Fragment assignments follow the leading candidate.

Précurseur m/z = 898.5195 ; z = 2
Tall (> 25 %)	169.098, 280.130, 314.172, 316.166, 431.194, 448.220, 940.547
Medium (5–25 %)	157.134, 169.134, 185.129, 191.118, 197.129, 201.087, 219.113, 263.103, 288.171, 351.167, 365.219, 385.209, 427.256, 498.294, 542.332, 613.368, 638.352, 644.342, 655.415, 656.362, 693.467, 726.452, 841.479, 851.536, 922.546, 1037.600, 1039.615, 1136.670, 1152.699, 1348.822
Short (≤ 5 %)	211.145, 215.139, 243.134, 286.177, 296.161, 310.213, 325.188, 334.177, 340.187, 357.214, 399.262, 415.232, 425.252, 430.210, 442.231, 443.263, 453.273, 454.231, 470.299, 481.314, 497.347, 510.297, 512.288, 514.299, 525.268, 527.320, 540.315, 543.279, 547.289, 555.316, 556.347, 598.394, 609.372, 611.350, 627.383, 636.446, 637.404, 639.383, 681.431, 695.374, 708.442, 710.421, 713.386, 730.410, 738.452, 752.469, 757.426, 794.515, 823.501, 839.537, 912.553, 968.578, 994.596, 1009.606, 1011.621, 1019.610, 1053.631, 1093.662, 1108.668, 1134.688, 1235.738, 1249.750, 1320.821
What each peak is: y2 +FN 280.13 | y3 +A 351.17 | y4 +P 448.22 | y5 +V 547.29 | y6 +P 644.34 | y7 +L 757.43 | y10^2+ +KVV 542.33 | b2 +IA 185.13 | b3 +E 314.17 | b4 +L 427.26 | b5 +A 498.29 | b6 +G 555.32 | b7 +T 656.36 | b8 +G 713.39 | b9 +K 841.48 | b10 +V 940.55 | b11 +V 1039.62 | b12 +L 1152.70 | b13 +P 1249.75 | b14 +V 1348.82 | y2-NH3 263.10 | y4-H2O 430.21 | y4-NH3 431.19 | b3-H2O 296.16 | b7-H2O 638.35 | b8-H2O 695.37 | b10-H2O 922.55 | b12-H2O 1134.69 | a2 157.13 | a3 286.18 | a4 399.26 | a5 470.30 | a6 527.32 | a10 912.55 | a11 1011.62 | a14 1320.82 | internal-PA 169.10 | internal-PV-CO 169.13 | internal-AF-CO 191.12 | internal-PV 197.13 | internal-AE 201.09 | internal-LP 211.15 | internal-EL-CO 215.14 | internal-AF 219.11 | internal-EL 243.13 | internal-VLP 310.21 | internal-PAF 316.17 | internal-PVPA 365.22 | internal-AELA 385.21 | internal-VPAF 415.23 | internal-PVPAF 512.29
ID: IAELAGTGKVVLPVPAFN (confidence 99%)
Error: +0.0 ppm
Matched intensity: 76%
Bond coverage: 15 of 17
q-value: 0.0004
From protein: Enolase (enol-1, Q27527)
Residues: 134-151
Precursor neutral mass: 1795.024 Da
Cleavage: one end was not made by the enzyme
Residues the ladder does not order: I1-A2, F17-N18

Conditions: Species of origin: Caenorhabditis elegans. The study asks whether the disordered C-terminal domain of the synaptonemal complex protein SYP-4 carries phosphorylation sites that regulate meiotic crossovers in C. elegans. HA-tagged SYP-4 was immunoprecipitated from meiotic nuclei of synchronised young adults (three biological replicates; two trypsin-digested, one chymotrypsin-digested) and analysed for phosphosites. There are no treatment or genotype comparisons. The sample: strain: syp-4::ha(ie29); gfp::cosa-1(meIs8); genotype: HA-tagged SYP-4, GFP-tagged COSA-1; material: meiotic nuclei from germline; time: young adult (48 hours after L1); medium: peptone-enriched nematode growth medium with E. coli OP50; treatment: bait: anti-HA antibody (SYP-4::HA); extract: anti-HA immunoprecipitation, in-gel digestion. Peptides were produced with chymotrypsin as the protease.